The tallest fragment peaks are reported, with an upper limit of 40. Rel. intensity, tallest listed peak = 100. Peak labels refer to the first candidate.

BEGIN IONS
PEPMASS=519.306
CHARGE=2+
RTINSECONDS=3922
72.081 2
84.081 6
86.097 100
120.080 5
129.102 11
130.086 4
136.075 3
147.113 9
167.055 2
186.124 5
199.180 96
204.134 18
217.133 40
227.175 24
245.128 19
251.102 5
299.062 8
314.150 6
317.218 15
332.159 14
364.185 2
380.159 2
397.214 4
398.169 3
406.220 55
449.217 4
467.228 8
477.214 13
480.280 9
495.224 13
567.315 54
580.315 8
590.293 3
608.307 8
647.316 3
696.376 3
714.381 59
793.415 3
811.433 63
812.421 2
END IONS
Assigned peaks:
* 84.081 = immonium K-NH3
* 86.097 = immonium L/I
* 120.080 = immonium F
* 129.102 = y1-H2O
* 130.086 = y1-NH3
* 136.075 = immonium Y
* 147.113 = y1
* 186.124 = y2-H2O
* 199.180 = a2
* 204.134 = y2
* 217.133 = internal PF-CO
* 227.175 = b2
* 245.128 = internal PF
* 251.102 = internal SY
* 314.150 = internal PFS-H2O
* 317.218 = y3
* 332.159 = internal PFS
* 364.185 = internal SYL
* 380.159 = internal FSY-H2O
* 397.214 = y7-H2O(2+)
* 398.169 = internal FSY
* 406.220 = y7(2+)
* 480.280 = y4
* 495.224 = internal PFSY
* 567.315 = y5
* 608.307 = internal PFSYL
* 696.376 = y6-H2O
* 714.381 = y6
* 811.433 = y7
Assignment: LLPFSYLGK - near certain, 99%
Chemical formula: C52H80N10O12
Share of listed intensity explained: 92%
Cleavages seen: 7 of 8
Protein: ECM29 protein (SMACR_01454, A0A8S8ZUE5)
Location: 1469-1477
Organism: Sordaria macrospora
Measured neutral mass: 1036.597 Da
Residues the ladder does not order: none

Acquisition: The material is from Sordaria macrospora. Experimental condition: strain: R19027 (wild type); genotype: wild type; genome: PRJNA391581; material: mycelium; time: 7 days; medium: BMM liquid medium; method: trypsin digestion, pH 8. The proteins were cleaved with trypsin.